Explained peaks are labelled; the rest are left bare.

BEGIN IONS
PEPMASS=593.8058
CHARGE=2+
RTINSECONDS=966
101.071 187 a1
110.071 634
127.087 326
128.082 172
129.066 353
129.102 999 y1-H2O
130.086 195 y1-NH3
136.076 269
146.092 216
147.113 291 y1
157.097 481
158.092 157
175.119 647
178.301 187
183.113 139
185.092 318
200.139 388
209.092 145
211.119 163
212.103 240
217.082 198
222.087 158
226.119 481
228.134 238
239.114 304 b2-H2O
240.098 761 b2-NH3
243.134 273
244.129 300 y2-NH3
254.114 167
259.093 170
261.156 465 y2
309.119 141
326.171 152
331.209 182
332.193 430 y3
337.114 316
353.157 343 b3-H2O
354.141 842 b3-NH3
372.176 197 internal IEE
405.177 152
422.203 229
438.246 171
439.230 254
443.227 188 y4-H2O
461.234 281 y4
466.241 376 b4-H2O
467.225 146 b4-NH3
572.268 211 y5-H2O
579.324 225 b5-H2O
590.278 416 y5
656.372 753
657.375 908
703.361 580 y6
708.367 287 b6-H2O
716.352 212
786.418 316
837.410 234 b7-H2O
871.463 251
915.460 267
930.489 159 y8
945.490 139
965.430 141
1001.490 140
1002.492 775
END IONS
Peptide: QQNIIEEANK
Posterior probability: 0.99
Mods: none
Molecular formula: C49H83N15O19
Share of listed intensity explained: 41%
Neutral mass: 1185.597 Da
Residues whose order the peaks leave open: N3-I4

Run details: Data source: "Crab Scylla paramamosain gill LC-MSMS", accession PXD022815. The sample was obtained from Scylla paramamosain. Cleavage enzyme: trypsin. The peptide ions were fragmented by HCD; the mass spectrometer was Orbitrap Fusion Lumos.